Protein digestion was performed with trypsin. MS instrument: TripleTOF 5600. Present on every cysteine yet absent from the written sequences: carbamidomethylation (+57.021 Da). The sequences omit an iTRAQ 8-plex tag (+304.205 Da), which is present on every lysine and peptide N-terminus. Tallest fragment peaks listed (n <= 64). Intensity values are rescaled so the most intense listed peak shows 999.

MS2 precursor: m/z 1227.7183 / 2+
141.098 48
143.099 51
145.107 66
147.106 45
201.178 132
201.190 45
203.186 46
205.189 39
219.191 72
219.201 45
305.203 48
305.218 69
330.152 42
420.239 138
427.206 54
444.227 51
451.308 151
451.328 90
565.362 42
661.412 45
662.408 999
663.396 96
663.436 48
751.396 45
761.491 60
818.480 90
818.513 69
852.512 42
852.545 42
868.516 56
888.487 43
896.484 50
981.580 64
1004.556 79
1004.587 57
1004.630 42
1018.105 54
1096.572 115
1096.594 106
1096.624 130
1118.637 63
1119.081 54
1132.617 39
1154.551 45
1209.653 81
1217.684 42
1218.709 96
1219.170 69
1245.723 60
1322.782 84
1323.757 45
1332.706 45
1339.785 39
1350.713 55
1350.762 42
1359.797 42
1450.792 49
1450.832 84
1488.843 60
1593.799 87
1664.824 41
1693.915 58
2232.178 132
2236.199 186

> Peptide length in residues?
Its length is 13 residues.

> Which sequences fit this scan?
- DKEDILQWGVPNK | 0.99

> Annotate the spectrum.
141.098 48 n/a
143.099 51 n/a
145.107 66 n/a
147.106 45 n/a
201.178 132 n/a
201.190 45 n/a
203.186 46 n/a
205.189 39 n/a
219.191 72 n/a
219.201 45 n/a
305.203 48 n/a
305.218 69 n/a
330.152 42 n/a
420.239 138 b1
427.206 54 n/a
444.227 51 n/a
451.308 151 n/a
451.328 90 n/a
565.362 42 y2
661.412 45 n/a
662.408 999 y3
663.396 96 n/a
663.436 48 n/a
751.396 45 n/a
761.491 60 y4
818.480 90 n/a
818.513 69 y5
852.512 42 n/a
852.545 42 b2
868.516 56 n/a
888.487 43 b10-NH3²⁺
896.484 50 n/a
981.580 64 b3
1004.556 79 n/a
1004.587 57 y6
1004.630 42 n/a
1018.105 54 y12²⁺
1096.572 115 n/a
1096.594 106 n/a
1096.624 130 b4
1118.637 63 n/a
1119.081 54 n/a
1132.617 39 n/a
1154.551 45 n/a
1209.653 81 n/a
1217.684 42 n/a
1218.709 96 precursor-H2O²⁺
1219.170 69 n/a
1245.723 60 y8
1322.782 84 b6
1323.757 45 n/a
1332.706 45 n/a
1339.785 39 n/a
1350.713 55 n/a
1350.762 42 n/a
1359.797 42 n/a
1450.792 49 n/a
1450.832 84 b7
1488.843 60 n/a
1593.799 87 n/a
1664.824 41 n/a
1693.915 58 b9
2232.178 132 n/a
2236.199 186 n/a

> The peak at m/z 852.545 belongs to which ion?
Identity of m/z 852.545: b2 - the first 2 residues (DK), charge 1+.

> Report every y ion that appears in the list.
y2, y3, y4, y5, y6, y8 and y12.

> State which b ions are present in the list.
b1, b2, b3, b4, b6, b7 and b9.

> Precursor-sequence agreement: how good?
The m/z should be 1227.7096 in theory, so the error is +7.1 ppm.